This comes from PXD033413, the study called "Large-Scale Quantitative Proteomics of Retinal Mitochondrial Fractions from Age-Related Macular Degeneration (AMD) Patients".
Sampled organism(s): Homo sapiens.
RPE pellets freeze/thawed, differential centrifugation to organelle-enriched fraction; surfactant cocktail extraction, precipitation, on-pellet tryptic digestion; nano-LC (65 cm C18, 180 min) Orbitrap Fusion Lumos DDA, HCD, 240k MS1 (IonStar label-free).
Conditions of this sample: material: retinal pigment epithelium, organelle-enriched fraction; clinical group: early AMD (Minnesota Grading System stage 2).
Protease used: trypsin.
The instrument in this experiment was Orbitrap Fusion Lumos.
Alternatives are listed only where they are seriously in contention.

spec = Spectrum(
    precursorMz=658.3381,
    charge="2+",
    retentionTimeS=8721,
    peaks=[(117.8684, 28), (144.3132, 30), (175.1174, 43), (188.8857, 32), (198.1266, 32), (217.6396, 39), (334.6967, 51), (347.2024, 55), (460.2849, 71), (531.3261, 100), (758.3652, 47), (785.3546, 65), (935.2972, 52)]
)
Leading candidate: REGAQNEVEKR
Estimated confidence: 60%
Could also be: anything else 40%
Observed mass: 1314.662 Da
Fragment assignments: 531.3261 = y4; 785.3546 = b7; 175.1174 = y1